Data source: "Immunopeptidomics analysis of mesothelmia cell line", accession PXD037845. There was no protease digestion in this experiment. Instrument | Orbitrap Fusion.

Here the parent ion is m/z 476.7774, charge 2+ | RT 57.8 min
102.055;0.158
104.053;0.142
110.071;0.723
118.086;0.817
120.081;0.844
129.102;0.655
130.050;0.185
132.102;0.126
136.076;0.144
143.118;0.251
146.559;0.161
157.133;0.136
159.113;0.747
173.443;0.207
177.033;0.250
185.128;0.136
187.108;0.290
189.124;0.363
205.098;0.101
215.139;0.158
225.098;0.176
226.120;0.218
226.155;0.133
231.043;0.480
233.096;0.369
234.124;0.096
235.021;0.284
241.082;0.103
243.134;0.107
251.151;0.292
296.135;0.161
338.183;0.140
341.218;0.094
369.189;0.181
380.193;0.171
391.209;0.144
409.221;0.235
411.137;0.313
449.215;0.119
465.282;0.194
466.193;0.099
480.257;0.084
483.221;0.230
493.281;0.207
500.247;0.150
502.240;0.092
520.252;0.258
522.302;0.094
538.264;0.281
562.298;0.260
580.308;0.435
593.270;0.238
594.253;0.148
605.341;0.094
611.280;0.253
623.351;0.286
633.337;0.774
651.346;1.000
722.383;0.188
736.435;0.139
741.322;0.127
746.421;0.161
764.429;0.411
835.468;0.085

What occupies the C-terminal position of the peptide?
Residue: valine (V).

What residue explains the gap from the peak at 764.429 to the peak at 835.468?
Difference 71.039, in line with alanine (A) (residue mass 71.037).

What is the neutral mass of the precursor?
By the relation M = (m/z − 1.00728) × 2, M is 951.540 Da.

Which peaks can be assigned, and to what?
{"118.086": "y1", "189.124": "y2", "251.151": "b2", "338.183": "b3", "538.264": "b5", "651.346": "b6", "764.429": "b7", "835.468": "b8", "449.215": "b4-H2O", "520.252": "b5-H2O", "633.337": "b6-H2O", "746.421": "b7-H2O", "623.351": "a6", "736.435": "a7", "102.055": "immonium E", "110.071": "immonium H"}

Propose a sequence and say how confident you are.
LHSEALLAV
Probability: 99%

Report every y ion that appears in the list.
y1 and y2.